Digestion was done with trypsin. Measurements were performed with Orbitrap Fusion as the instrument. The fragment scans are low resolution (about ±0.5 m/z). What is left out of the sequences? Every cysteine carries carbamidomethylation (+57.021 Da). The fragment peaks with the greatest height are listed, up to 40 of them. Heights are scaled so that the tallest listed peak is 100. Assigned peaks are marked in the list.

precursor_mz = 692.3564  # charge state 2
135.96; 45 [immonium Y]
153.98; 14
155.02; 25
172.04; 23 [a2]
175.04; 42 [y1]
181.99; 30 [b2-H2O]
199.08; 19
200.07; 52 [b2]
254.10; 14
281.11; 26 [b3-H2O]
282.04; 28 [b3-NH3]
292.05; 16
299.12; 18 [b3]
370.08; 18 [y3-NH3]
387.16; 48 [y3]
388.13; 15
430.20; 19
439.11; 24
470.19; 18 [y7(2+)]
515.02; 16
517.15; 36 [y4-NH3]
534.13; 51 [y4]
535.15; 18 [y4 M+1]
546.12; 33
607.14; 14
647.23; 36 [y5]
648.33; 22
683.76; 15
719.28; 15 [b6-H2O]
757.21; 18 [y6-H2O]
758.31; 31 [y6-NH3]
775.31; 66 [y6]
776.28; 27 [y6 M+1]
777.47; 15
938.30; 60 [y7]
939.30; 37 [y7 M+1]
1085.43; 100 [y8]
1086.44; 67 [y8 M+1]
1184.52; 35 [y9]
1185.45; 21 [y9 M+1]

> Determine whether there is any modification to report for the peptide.
No, none to report.

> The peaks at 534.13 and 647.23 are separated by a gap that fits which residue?
A gap of 113.10 fits leucine or isoleucine (L/I), residue mass 113.08.

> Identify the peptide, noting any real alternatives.
1. QAVFYQIFPDR: 0.99

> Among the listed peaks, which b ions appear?
b2 and b3.